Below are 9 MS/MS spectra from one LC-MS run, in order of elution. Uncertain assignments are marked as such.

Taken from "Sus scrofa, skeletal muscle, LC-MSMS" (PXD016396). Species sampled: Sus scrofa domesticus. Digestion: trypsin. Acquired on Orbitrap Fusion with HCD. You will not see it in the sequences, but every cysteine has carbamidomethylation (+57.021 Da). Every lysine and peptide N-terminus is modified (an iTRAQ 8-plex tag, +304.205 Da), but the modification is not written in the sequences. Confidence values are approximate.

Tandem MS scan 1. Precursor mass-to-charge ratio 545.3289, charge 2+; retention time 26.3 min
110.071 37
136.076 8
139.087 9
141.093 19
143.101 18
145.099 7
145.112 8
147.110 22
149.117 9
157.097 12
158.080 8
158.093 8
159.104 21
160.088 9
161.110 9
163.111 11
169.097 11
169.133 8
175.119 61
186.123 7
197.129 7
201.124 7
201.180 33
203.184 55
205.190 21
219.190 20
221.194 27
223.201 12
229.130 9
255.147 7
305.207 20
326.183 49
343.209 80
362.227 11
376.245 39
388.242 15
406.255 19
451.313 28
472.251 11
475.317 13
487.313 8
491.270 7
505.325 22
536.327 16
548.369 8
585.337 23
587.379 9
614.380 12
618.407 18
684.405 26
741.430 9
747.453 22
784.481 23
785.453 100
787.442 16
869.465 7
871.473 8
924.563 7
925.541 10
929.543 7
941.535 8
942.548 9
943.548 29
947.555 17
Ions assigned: 175.12 y1+ +R; 343.21 y3+ +PA; 472.25 y4+ +E; 585.34 y5+ +L; 684.41 y6+ +V; 406.26 b1+ +T; 505.33 b2+ +V; 618.41 b3+ +L; 747.45 b4+ +E; 158.09 y1-NH3+; 229.13 y2-NH3+; 326.18 y3-NH3+; 487.31 b2-H2O+; 536.33 prec-H2O++
Leading candidate: TVLEPAR
ID confidence: 0.95
Bond coverage: 5 of 6; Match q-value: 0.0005; Precursor neutral mass: 1088.643 Da

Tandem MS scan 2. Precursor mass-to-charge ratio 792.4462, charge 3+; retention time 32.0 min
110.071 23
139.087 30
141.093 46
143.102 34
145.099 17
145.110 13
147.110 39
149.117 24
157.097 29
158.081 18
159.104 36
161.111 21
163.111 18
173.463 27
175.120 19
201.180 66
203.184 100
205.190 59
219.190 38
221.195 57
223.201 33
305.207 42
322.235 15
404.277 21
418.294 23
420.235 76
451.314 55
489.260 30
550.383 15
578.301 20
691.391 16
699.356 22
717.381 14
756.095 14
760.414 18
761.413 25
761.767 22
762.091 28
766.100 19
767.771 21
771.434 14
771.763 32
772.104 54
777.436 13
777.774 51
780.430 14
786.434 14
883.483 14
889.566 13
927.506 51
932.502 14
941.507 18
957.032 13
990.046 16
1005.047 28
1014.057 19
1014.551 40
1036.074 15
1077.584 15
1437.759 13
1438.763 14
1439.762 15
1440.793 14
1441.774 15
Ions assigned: 451.31 y1+ +K; 550.38 y2+ +V; 717.38 y3+ +E(ca); 927.51 y5+ +PI; 420.24 b1+ +D; 578.30 b3+ +SA; 691.39 b4+ +L; 699.36 y3-H2O+; 489.26 b2-H2O+; 760.41 b5-H2O+; 786.43 prec-H2O+++; 110.07 imm H
Leading candidate: DSALSTHKPIEVK with a calcium ion in place of two protons (+37.947 Da) (unlocalised)
ID confidence: 0.90
Precursor neutral mass: 2374.317 Da

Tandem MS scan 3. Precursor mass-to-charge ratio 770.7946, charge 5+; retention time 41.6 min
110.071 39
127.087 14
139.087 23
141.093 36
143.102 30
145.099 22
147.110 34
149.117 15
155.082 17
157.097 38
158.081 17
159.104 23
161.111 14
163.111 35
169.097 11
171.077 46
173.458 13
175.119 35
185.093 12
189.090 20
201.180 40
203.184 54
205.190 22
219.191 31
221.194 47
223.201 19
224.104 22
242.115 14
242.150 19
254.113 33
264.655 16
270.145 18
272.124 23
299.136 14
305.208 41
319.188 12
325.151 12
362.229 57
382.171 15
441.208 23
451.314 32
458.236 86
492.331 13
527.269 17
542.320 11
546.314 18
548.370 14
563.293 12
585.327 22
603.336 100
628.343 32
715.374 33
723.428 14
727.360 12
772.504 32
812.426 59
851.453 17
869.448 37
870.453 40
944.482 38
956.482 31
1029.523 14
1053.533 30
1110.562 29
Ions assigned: 175.12 y1+ +R; 458.24 y4+ +PGE; 628.34 y6+ +GL; 715.37 y7+ +S; 812.43 y8+ +P; 869.45 y9+ +G; 956.48 y10+ +S; 1053.53 y11+ +P; 527.27 y11++; 1110.56 y12+ +G; 362.23 b1+ +G; 546.31 b3+ +PS; 603.34 b4+ +G; 870.45 b7+ +PP(ox)G; 851.45 b12++; 944.48 b14++ +GE; 1029.52 b16++ +P(ox)G; 441.21 y4-NH3+; 585.33 b4-H2O+; 127.09 internal-GP-CO; 155.08 internal-GP; 157.10 internal-GV; 171.08 internal-P(ox)G; 185.09 internal-PS; 224.10 internal-PSG-H2O; 242.12 internal-PSG; 242.15 internal-LGA; 254.11 internal-P(ox)GT-H2O; 270.15 internal-P(ox)GV; 272.12 internal-P(ox)GT; 299.14 internal-GAP(ox)G; 325.15 internal-GPP(ox)G
Leading candidate: GPSGPP(ox)GP(ox)DGNKGEP(ox)GVLGAP(ox)GTAGPSGPSGLPGER
ID confidence: 0.35
Precursor neutral mass: 3848.937 Da

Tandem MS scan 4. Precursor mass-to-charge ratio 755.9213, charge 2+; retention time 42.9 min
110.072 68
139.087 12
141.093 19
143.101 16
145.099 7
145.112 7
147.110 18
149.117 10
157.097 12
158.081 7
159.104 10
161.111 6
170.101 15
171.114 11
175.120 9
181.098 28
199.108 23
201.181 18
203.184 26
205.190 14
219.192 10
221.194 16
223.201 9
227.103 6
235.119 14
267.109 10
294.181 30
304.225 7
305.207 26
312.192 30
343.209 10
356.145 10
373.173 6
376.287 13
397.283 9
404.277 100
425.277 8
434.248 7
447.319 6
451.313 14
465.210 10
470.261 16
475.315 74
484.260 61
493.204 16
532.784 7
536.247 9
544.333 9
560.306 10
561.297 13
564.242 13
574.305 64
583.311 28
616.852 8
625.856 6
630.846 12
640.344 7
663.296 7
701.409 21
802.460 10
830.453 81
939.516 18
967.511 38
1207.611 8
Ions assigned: 544.33 y5+; 404.28 b1+ +V; 475.32 b2+ +A; 701.41 b4+ +PE; 830.45 b5+ +E; 967.51 b6+ +H; 484.26 b6++; 532.78 b7++ +P; 583.31 b8++ +T; 574.31 b8-H2O++; 630.85 b9-H2O++; 376.29 a1+; 447.32 a2+; 802.46 a5+; 939.52 a6+; 171.11 internal-PT-CO; 181.10 internal-PT-H2O; 199.11 internal-PT; 227.10 internal-PE; 235.12 internal-HP; 267.11 internal-EH; 294.18 internal-PTL-H2O; 312.19 internal-PTL; 356.15 internal-PEE; 425.28 internal-PTLL; 465.21 internal-EHPT; 493.20 internal-PEEH; 110.07 imm H
Leading candidate: VAPEEHPTLLT
ID confidence: 0.99
Bond coverage: 7 of 10; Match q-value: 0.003; Precursor neutral mass: 1509.828 Da

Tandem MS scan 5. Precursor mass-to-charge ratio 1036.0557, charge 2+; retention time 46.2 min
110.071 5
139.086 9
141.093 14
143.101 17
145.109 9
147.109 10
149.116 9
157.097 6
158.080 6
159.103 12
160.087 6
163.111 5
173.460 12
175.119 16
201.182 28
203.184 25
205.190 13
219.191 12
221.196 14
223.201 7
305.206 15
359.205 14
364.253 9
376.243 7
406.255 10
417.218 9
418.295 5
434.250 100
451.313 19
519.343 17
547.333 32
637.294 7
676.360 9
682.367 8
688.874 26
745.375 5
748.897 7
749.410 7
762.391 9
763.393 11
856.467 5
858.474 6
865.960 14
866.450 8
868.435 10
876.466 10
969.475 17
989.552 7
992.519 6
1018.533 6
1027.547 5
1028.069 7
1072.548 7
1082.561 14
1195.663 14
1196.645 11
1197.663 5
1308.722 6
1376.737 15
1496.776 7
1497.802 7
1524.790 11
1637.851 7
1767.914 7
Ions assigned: 451.31 y1+ +K; 762.39 y10++; 434.25 b1+ +E; 547.33 b2+ +L; 856.47 b5+ +PPD; 406.26 a1+; 519.34 a2+
Leading candidate: ELPPDQAQYCIK picked at isotope +1
ID confidence: 0.30
Precursor neutral mass: 2070.097 Da (M+1 peak)

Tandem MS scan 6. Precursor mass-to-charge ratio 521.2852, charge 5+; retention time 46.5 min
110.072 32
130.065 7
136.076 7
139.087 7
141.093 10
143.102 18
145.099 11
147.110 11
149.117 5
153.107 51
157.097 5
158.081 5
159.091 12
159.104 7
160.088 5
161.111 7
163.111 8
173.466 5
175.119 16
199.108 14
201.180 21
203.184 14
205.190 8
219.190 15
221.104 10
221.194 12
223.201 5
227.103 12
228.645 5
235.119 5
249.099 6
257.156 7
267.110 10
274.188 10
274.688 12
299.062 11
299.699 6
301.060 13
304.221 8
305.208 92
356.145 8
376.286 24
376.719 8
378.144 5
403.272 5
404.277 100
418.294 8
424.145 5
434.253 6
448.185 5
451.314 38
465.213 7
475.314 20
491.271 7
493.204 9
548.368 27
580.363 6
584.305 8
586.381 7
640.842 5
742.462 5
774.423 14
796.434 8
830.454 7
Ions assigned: 451.31 y1+ +K; 548.37 y2+ +P; 274.69 y2++; 404.28 b1+ +V; 475.31 b2+ +A; 830.45 b5+ +PEE; 376.29 a1+; 356.15 internal-PEE; 493.20 internal-PEEH; 110.07 imm H; 305.21 cleaved tag
Leading candidate: VAPEEHPTLLTEAPLNPK and a potassium ion in place of a proton (+37.956 Da), position not fixed by the fragments
ID confidence: 0.35
Precursor neutral mass: 2601.390 Da

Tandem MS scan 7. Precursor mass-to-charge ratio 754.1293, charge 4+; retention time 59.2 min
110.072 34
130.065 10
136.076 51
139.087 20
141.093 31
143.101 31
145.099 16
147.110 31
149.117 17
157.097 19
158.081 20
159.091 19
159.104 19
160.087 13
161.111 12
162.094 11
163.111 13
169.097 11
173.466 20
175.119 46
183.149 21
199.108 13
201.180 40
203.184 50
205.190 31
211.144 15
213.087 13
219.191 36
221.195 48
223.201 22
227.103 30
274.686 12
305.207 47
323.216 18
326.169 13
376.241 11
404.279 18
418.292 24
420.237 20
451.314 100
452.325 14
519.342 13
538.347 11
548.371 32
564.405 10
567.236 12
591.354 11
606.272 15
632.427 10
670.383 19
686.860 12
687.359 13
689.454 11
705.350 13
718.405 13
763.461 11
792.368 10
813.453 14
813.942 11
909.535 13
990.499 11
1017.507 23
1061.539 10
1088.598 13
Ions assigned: 175.12 y1+ +R; 705.35 y6+; 1017.51 y9+ +PSQ; 792.37 y14++; 519.34 b2+ +TL; 632.43 b3+ +L; 689.45 b4+ +G; 909.54 b6+ +YG; 136.08 imm Y
Leading candidate: TLLGYGYNIEPPDQEPSQVESQSR picked at isotope +2
ID confidence: 0.70
Precursor neutral mass: 3012.488 Da (M+2 peak)

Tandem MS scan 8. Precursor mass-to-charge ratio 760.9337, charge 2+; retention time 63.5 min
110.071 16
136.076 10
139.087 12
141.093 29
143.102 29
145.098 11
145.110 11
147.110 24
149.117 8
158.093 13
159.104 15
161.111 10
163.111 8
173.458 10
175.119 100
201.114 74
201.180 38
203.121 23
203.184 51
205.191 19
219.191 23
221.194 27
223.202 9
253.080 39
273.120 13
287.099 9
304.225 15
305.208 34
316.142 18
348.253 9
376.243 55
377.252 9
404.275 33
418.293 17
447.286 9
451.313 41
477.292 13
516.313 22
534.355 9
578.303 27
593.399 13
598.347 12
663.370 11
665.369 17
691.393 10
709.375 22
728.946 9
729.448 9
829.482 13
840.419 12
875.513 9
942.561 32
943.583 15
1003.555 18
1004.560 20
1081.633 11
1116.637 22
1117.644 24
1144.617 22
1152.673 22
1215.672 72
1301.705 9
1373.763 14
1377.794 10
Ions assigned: 175.12 y1+ +R; 516.31 y4+ +LID; 829.48 y7+ +ALE; 942.56 y8+ +L; 1144.62 y10+ +SD; 376.24 b1+ +A; 578.30 b3+ +SD; 691.39 b4+ +L; 875.51 b6+ +AL; 1004.56 b7+ +E; 1117.64 b8+ +L; 158.09 y1-NH3+; 273.12 y2-NH3+; 348.25 a1+
Leading candidate: ASDLALELIDR picked at isotope +1
ID confidence: 0.99
Bond coverage: 7 of 10; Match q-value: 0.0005; Precursor neutral mass: 1519.853 Da (M+1 peak)

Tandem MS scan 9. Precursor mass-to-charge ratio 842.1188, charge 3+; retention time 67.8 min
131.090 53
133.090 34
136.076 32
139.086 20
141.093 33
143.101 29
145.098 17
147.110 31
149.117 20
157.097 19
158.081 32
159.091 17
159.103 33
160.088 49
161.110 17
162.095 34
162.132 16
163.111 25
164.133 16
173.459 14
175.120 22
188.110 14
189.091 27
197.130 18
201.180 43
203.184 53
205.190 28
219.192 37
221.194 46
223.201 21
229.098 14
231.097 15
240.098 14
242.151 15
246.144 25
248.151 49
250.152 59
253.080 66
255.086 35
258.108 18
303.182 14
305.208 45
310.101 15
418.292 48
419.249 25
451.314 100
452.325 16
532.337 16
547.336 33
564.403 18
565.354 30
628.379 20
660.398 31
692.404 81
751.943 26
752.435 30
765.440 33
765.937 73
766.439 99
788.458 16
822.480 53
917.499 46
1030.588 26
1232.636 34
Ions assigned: none
Leading candidate: no peptide assigned
Precursor neutral mass: 2523.335 Da